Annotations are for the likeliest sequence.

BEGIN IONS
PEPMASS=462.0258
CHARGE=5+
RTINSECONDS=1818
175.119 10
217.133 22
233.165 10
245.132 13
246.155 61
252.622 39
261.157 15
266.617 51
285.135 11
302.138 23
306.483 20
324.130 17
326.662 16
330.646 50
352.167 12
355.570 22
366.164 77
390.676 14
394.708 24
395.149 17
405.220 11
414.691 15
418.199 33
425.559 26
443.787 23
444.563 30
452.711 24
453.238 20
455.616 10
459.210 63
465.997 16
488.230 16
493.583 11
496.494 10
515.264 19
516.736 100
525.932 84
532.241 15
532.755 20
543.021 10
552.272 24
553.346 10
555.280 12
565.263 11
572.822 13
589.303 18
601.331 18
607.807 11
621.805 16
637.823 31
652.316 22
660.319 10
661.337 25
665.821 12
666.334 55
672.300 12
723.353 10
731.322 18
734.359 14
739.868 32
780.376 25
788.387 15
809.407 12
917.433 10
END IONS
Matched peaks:
175.119  y1
246.155  y2
652.316  y6
326.662  y6++
723.353  y7
780.376  y8
917.433  y9
306.483  y9+++
532.755  y10++
589.303  y11++
637.823  y12++
666.334  y13++
444.563  y13+++
739.868  y14++
493.583  y14+++
788.387  y15++
525.932  y15+++
324.130  b3
266.617  b5++
302.138  b6++
330.646  b7++
731.322  b8
366.164  b8++
414.691  b9++
488.230  b10++
516.736  b11++
565.263  b12++
621.805  b13++
552.272  b17+++
285.135  int(FH)
Likeliest peptide: HADAHAGAPFGPLFHGAPHGDAR
Estimated confidence: confident
Chemical formula: C103H144N34O28 | Monoisotopic mass: 2305.0889 Da | Precursor error: +1.6 ppm | Share of listed intensity explained: 59% | Bond coverage: 16 of 22 | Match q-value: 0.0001

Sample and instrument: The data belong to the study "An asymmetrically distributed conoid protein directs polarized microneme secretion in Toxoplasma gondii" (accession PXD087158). Taxon: Toxoplasma gondii ME49. The digest was prepared with trypsin.